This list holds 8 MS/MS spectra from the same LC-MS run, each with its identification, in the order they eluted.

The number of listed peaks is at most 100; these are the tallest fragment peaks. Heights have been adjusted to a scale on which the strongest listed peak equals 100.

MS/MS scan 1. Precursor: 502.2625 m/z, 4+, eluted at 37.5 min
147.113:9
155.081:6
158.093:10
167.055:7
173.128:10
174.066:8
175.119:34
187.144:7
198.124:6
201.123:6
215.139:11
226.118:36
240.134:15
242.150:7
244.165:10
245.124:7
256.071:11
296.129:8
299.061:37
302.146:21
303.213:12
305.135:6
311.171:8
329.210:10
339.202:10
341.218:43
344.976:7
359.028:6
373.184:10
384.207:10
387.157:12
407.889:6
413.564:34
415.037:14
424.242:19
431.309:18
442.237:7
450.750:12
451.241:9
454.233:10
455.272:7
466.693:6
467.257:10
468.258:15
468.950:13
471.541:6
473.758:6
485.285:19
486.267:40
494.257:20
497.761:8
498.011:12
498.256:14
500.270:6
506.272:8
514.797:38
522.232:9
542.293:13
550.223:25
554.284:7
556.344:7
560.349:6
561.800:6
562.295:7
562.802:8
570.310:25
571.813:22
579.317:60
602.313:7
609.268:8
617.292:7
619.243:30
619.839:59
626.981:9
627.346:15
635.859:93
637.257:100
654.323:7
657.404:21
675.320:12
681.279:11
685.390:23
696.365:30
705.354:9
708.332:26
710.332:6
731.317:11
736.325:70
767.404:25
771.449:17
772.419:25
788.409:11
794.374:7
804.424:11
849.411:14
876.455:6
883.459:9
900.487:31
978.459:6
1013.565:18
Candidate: DRDYSVLEKENPEKRK
Estimated confidence: almost certain, 99%
Close rivals: nothing close
Fragment assignments: 147.113 (y1+), 303.213 (y2+), 329.210 (y5++), 387.157 (b3+), 424.242 (y10+++), 431.309 (y3+), 442.237 (y7-NH3++), 450.750 (y7++), 497.761 (prec-H2O++++), 498.011 (prec-NH3++++), 500.270 (internal LEKE), 514.797 (y8++), 522.232 (a4+), 550.223 (b4+), 560.349 (y4+), 570.310 (y9-H2O++), 579.317 (y9++), 619.243 (b5-H2O+), 627.346 (y10-NH3++), 635.859 (y10++), 637.257 (b5+), 657.404 (y5+), 675.320 (b11++), 685.390 (y11++), 708.332 (a6+), 736.325 (b6+), 771.449 (y6+), 849.411 (b7+), 883.459 (y7-NH3+), 900.487 (y7+), 978.459 (b8+)
Likely interfering peptide: LKGQDPGAPQLQSESKPPK, charge 4, m/z 502.02; its peaks: 244.165 (y2+), 341.218 (y3+), 542.293 (b5+), 556.344 (y5+), 696.365 (b7+), 767.404 (b8+), 772.419 (y7+), 1013.565 (y9+)

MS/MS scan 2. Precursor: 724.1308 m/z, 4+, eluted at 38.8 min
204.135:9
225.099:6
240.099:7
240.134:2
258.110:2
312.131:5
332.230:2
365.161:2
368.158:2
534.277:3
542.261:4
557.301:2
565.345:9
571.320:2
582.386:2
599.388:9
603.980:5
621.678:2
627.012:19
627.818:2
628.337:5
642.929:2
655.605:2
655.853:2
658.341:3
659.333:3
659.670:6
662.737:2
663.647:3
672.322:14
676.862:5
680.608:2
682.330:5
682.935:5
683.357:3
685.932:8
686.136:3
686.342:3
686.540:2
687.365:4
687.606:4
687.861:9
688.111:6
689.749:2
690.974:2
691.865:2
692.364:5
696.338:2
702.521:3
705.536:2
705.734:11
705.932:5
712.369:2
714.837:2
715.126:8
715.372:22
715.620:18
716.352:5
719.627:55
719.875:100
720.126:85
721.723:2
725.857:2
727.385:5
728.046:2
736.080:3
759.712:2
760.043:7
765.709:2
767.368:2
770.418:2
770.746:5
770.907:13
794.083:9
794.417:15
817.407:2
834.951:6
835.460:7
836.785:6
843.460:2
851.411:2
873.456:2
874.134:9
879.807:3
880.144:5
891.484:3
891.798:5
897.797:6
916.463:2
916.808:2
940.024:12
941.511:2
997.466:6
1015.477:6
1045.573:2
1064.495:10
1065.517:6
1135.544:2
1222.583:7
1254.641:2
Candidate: EQQKAEATEPLKSAKPGQEEDGPLKGK
Estimated confidence: almost certain, 99%
Close rivals: nothing close
Fragment assignments: 204.135 (y2+), 240.099 (b2-H2O+), 258.110 (b2+), 332.230 (y3+), 368.158 (b3-H2O+), 542.261 (y10-NH3++), 599.388 (y6+), 627.012 (y18+++), 627.818 (y12++), 683.357 (y13-NH3++), 691.865 (y13++), 696.338 (b6-H2O+), 712.369 (b13-NH3++), 719.627 (prec-H2O++++), 719.875 (prec-NH3++++), 720.126 (prec-NH3++++ M+1), 727.385 (y14++), 765.709 (b21+++), 767.368 (b7-H2O+), 770.418 (y22+++), 770.746 (y22+++ M+1), 770.907 (y15++), 794.083 (y23+++), 794.417 (y23+++ M+1), 834.951 (y16++), 835.460 (y16++ M+1), 836.785 (y24+++), 843.460 (y8+), 891.484 (y17++), 916.463 (b26+++), 940.024 (y18++), 997.466 (b9-H2O+), 1015.477 (b9+), 1254.641 (y12+)

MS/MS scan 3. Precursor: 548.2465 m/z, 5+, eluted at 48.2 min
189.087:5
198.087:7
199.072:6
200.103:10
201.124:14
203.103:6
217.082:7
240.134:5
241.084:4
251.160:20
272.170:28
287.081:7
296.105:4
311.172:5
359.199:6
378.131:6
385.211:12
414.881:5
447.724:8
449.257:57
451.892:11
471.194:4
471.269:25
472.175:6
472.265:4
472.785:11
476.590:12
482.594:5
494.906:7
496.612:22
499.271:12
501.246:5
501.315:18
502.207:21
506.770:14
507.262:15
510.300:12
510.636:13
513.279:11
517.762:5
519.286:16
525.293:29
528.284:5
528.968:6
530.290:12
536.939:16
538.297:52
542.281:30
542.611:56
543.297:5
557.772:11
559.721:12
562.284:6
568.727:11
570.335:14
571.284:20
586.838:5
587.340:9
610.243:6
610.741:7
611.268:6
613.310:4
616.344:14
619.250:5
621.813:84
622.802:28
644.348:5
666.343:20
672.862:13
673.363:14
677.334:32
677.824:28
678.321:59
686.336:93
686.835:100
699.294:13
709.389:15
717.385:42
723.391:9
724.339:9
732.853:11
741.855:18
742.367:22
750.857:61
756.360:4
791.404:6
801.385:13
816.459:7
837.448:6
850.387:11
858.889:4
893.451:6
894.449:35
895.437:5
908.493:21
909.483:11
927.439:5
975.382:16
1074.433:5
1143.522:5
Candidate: QKFNDSEGDDTEETEDYRQFRK
Estimated confidence: highly likely, 90%
Close rivals: nothing close
Fragment assignments: 240.134 (b2-NH3+), 414.881 (y9+++), 449.257 (y6++), 501.246 (b4-NH3+), 502.207 (b9-H2O++), 506.770 (y7++), 559.721 (b10-H2O++), 562.284 (y8-H2O++), 568.727 (b10++), 571.284 (y8++), 610.243 (b11-H2O++), 610.741 (b11-NH3++), 611.268 (y14+++), 613.310 (y9-NH3++), 619.250 (b11++), 621.813 (y9++), 677.334 (y10-H2O++), 677.824 (y10-NH3++), 686.336 (y10++), 686.835 (y10++ M+1), 741.855 (y11-H2O++), 750.857 (y11++), 801.385 (y12++), 850.387 (y13-NH3++), 858.889 (y13++)

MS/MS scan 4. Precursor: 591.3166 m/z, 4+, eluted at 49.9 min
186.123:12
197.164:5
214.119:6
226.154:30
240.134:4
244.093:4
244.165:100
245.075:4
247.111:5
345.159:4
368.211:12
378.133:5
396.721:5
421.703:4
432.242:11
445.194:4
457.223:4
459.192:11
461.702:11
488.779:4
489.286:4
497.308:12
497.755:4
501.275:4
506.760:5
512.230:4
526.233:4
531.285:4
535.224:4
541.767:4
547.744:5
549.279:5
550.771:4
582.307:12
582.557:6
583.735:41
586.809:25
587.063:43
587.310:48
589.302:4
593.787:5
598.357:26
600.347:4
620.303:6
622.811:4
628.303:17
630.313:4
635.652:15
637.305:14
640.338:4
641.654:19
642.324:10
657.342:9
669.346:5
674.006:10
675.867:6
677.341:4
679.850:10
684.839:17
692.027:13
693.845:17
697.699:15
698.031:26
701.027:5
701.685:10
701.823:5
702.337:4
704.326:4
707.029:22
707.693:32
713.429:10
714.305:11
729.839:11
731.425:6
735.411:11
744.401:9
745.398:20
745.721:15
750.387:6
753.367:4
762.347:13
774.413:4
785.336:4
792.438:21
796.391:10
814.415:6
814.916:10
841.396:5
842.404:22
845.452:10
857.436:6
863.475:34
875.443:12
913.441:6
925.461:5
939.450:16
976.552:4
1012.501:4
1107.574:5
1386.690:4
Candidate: KLDSTQTTHSSSLIAGHTGPVPK
Estimated confidence: almost certain, 99%
Close rivals: nothing close
Fragment assignments: 226.154 (y2-H2O+), 244.165 (y2+), 368.211 (y7++), 396.721 (y8++), 432.242 (y9++), 488.779 (y10++), 497.308 (y5+), 497.755 (b9-H2O++), 506.760 (b9++), 541.767 (b10-NH3++), 586.809 (prec-H2O++++), 587.063 (prec-NH3++++), 587.310 (prec-NH3++++ M+1), 593.787 (b11++), 598.357 (y6+), 628.303 (b12-H2O++), 637.305 (b12++), 640.338 (y19+++), 641.654 (b19+++), 669.346 (y20+++), 674.006 (b20+++), 675.867 (y14++), 684.839 (b13-H2O++), 693.845 (b13++), 707.029 (b21+++), 707.693 (y21+++), 735.411 (y7+), 744.401 (y15++), 745.398 (y22+++), 750.387 (b14++), 774.413 (b7+), 792.438 (y8+), 814.415 (b16++), 814.916 (b16++ M+1), 845.452 (y17++), 857.436 (b8-H2O+), 863.475 (y9+), 875.443 (b8+), 976.552 (y10+), 1012.501 (b9+), 1386.690 (b13+)

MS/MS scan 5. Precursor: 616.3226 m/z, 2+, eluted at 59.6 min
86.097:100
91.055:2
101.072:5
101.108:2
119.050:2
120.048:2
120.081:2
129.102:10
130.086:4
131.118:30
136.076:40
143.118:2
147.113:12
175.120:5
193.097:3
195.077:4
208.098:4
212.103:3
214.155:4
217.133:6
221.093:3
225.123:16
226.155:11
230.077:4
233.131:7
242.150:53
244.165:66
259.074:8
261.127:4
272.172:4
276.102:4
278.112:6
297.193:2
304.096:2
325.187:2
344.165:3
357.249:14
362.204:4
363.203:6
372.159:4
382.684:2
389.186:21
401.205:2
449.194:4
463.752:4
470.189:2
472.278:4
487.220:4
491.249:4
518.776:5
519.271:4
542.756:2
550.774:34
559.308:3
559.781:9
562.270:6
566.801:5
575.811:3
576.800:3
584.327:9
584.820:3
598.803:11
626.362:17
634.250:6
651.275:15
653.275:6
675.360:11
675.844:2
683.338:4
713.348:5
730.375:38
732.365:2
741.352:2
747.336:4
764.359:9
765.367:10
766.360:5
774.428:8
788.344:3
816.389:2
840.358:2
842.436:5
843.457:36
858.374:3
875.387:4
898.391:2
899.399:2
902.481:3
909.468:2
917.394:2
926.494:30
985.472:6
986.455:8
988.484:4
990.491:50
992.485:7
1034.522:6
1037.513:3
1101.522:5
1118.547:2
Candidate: IQM[+15.9949]INGSDLPK
Estimated confidence: almost certain, 99%
Close rivals: nothing close
Fragment assignments: 86.097 (Imm-L/I), 101.072 (Imm-Q), 101.108 (Imm-K), 129.102 (y1-H2O+), 130.086 (y1-NH3+), 147.113 (y1+), 214.155 (a2+), 225.123 (b2-NH3+), 226.155 (y2-H2O+), 233.131 (internal M[+15.9949]I-CO), 242.150 (b2+), 244.165 (y2+), 261.127 (internal M[+15.9949]I), 276.102 (internal QM[+15.9949]), 325.187 (b3-CH4SO+), 357.249 (y3+), 372.159 (b3-NH3+), 389.186 (b3+), 472.278 (y4+), 550.774 (y10-H2O++), 559.308 (y5+), 559.781 (y10++), 713.348 (y7-NH3+), 730.375 (y7+), 843.457 (y8+), 858.374 (b8-NH3+), 875.387 (b8+), 926.494 (y9-CH4SO+), 988.484 (b9+), 990.491 (y9+), 1101.522 (y10-NH3+), 1118.547 (y10+)

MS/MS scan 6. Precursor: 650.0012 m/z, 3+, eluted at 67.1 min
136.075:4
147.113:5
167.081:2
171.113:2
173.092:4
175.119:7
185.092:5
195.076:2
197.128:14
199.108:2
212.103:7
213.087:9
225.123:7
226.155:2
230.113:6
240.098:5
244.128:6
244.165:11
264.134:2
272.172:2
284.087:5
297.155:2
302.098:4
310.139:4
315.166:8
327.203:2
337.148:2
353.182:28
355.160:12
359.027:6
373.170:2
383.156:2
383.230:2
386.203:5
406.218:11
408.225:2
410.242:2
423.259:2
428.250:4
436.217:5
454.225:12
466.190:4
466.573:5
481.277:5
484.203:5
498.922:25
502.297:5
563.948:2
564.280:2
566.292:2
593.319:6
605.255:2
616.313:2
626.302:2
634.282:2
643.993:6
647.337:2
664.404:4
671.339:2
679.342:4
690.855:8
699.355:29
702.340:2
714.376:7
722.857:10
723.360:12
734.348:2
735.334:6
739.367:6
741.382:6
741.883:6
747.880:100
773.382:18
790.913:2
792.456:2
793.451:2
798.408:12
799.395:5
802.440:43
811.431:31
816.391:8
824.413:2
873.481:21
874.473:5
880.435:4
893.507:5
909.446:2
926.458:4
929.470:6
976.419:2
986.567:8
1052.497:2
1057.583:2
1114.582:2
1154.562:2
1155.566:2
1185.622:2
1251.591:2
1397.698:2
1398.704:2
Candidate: [-17.0265]-QIQTPPDAGKLNSENQPK
Estimated confidence: almost certain, 99%
Close rivals: nothing close
Fragment assignments: 147.113 (y1+), 171.113 (internal TP-CO), 185.092 (internal PD-CO), 197.128 (a2+), 199.108 (internal TP), 212.103 (internal QT-H2O), 213.087 (internal PD), 225.123 (b2+), 226.155 (y2-H2O+), 230.113 (internal QT), 244.165 (y2+), 297.155 (internal LNS-H2O), 310.139 (internal PPD), 315.166 (internal LNS), 353.182 (b3+), 436.217 (b4-H2O+), 454.225 (b4+), 566.292 (internal PPDAGK), 593.319 (y11++), 643.993 (prec-H2O+++), 699.355 (y13++), 702.340 (y6+), 722.857 (b14-H2O++), 723.360 (b14-H2O++ M+1), 739.367 (y14-NH3++), 747.880 (y14++), 798.408 (y15++), 816.391 (y7+), 929.470 (y8+), 1114.582 (y10+), 1185.622 (y11+), 1397.698 (y13+), 1398.704 (y13+ M+1)

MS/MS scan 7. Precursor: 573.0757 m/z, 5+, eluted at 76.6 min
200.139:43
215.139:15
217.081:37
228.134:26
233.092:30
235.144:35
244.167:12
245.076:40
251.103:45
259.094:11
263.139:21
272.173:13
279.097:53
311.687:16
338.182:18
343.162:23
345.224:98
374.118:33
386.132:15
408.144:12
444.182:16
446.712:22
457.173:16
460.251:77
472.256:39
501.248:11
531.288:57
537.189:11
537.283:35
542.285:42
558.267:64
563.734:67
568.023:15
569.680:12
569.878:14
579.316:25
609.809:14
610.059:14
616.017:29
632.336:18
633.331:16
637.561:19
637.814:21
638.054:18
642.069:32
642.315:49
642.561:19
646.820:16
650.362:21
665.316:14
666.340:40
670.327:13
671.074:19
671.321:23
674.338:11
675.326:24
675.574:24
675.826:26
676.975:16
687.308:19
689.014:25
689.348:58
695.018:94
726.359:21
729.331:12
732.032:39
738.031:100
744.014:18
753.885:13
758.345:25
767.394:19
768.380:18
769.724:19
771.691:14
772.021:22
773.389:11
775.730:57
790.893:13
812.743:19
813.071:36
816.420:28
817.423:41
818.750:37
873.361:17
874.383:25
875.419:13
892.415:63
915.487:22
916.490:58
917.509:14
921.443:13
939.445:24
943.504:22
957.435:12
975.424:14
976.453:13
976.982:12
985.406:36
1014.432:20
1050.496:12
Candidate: YDEELEGERPHSFRLEQGGTADGLR
Estimated confidence: highly likely, 90%
Close rivals: nothing close
Fragment assignments: 251.103 (a2+), 279.097 (b2+), 345.224 (y3+), 374.118 (internal DEE), 408.144 (b3+), 460.251 (y4+), 531.288 (y5+), 537.189 (b4+), 632.336 (y6+), 695.018 (y19+++), 738.031 (y20+++), 744.014 (b19+++), 753.885 (y14++), 775.730 (y21+++), 818.750 (y22+++)

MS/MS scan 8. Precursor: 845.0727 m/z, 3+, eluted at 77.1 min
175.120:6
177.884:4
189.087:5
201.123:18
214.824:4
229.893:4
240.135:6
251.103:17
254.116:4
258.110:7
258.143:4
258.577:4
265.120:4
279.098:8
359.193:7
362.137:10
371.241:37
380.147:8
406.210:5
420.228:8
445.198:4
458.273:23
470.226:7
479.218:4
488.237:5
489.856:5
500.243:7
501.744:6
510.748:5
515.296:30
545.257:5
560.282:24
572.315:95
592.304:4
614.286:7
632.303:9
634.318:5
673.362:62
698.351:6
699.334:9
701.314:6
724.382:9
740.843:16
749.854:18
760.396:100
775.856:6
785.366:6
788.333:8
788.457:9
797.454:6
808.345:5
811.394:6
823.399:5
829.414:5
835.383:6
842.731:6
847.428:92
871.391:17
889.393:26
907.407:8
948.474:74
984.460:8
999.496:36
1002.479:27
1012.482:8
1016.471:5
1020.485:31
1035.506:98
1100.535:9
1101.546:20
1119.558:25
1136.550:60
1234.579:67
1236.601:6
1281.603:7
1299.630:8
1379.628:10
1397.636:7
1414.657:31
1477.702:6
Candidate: VTGTEGSSSTLVDYTSTSSTGGSPVR
Estimated confidence: almost certain, 99%
Close rivals: nothing close
Fragment assignments: 175.120 (y1+), 189.087 (internal ST), 201.123 (b2+), 240.135 (b3-H2O+), 251.103 (internal DY-CO), 258.143 (b3+), 265.120 (internal YT), 279.098 (internal DY), 359.193 (b4+), 362.137 (internal DYT-H2O), 371.241 (y3+), 380.147 (internal DYT), 458.273 (y4+), 470.226 (b5-H2O+), 488.237 (b5+), 515.296 (y5+), 545.257 (b6+), 572.315 (y6+), 614.286 (b7-H2O+), 673.362 (y7+), 701.314 (b8-H2O+), 760.396 (y8+), 788.333 (b9-H2O+), 829.414 (y9-H2O+), 847.428 (y9+), 889.393 (b10-H2O+), 907.407 (b10+), 948.474 (y10+), 1002.479 (b11-H2O+), 1020.485 (b11+), 1035.506 (y11+), 1101.546 (b12-H2O+), 1119.558 (b12+), 1136.550 (y12+), 1234.579 (b13+), 1281.603 (y13-H2O+), 1299.630 (y13+), 1379.628 (b14-H2O+), 1397.636 (b14+), 1414.657 (y14+)

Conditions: The sample derives from Homo sapiens. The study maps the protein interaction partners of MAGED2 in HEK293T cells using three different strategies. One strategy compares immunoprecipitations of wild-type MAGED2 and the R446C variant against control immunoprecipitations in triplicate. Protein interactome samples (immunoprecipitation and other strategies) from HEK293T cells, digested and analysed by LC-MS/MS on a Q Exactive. Recorded for this sample: strain: HEK293T; material: cells. The protease here was trypsin. Note that fragmentation was by HCD.